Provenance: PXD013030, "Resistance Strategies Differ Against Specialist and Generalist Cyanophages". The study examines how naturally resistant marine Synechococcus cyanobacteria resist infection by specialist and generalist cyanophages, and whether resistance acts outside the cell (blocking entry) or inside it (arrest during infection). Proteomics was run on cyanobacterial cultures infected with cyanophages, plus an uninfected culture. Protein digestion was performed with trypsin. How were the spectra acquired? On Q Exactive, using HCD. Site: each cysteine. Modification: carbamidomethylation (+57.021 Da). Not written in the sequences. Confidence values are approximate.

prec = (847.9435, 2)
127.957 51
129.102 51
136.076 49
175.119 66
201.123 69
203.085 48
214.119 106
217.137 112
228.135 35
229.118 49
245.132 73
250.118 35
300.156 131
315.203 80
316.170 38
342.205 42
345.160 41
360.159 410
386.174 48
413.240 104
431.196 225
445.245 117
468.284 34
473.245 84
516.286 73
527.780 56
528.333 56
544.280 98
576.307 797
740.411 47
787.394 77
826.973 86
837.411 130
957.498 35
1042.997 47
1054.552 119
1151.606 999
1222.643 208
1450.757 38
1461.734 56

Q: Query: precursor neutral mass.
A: The neutral mass is 1693.872 Da, from (m/z − 1.00728) × 2.

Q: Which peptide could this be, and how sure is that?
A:
1) MLDIAPPAVSANAEPAK: 0.99

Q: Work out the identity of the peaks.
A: 1151.606 y_12 | 576.307 y_12(2+) | 360.159 b_3 | 1222.643 y_13 | 300.156 int. DIA | 1054.552 y_11 | 445.245 a_4 | 217.137 a_2 | 413.240 int. LDIA | 544.280 b_5 | 473.245 b_4 | 315.203 y_3 | 787.394 y_8 | 245.132 b_2 | 516.286 a_5 | 201.123 y_2-NH3 | 527.780 y_11(2+) | 129.102 y_1-H2O | 229.118 int. LD | 342.205 int. LDI | 1450.757 y_15 | 957.498 y_10

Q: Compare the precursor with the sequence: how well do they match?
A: By calculation the m/z is 847.9427, which means an error of +0.9 ppm.

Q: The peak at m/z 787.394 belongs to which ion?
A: m/z 787.394 = y_8; the last 8 residues (SANAEPAK), charge 1+.

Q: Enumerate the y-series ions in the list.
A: y3, y8, y10, y11, y12, y13 and y15.

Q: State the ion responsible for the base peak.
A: The peak at m/z 1151.606 comes from y_12, that is, the last 12 residues (PPAVSANAEPAK), charge 1+.